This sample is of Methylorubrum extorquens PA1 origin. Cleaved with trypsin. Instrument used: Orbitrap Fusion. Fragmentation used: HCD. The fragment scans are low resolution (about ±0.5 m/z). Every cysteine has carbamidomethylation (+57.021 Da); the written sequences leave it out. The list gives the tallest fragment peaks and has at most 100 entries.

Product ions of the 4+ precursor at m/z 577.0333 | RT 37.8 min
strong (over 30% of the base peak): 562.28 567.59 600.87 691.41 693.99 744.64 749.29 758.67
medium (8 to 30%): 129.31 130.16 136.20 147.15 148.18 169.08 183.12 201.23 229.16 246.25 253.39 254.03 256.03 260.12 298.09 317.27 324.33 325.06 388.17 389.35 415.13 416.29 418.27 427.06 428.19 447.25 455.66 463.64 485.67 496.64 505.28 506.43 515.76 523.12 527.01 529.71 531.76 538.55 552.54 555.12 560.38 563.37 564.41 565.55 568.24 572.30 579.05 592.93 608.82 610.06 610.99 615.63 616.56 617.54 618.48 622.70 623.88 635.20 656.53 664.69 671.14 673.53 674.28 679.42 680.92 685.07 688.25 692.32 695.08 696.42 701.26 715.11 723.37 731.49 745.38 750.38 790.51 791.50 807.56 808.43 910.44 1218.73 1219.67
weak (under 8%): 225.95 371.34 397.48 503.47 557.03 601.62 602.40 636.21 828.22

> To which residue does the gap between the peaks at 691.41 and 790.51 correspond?
Gap of 99.10 observed, consistent with residue mass 99.07 for valine (V).

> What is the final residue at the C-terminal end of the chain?
That is lysine (K).

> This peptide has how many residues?
Length: 23 residues.

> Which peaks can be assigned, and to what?
147.15 y1
246.25 y2
418.27 y4
505.28 y5
253.39 y5²⁺
562.28 y6
691.41 y7
790.51 y8
731.49 b6
1218.73 b12
610.06 b12²⁺
693.99 b14²⁺
758.67 b15²⁺
130.16 y1-NH3
600.87 b12-H2O²⁺
563.37 y6 isotope
692.32 y7 isotope
791.50 y8 isotope

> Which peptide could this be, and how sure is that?
AVFHEFKGGSASPAEVEGSGDVK
Assignment confidence: 0.99

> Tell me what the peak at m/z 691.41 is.
Ion y7 is the peak at m/z 691.41: the last 7 residues (EGSGDVK), charge 1+.

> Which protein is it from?
2-oxoglutarate dehydrogenase E1 component (sucA, Q8KTE5), residues 319 to 341; the same sequence is also encoded elsewhere (other genes: 2).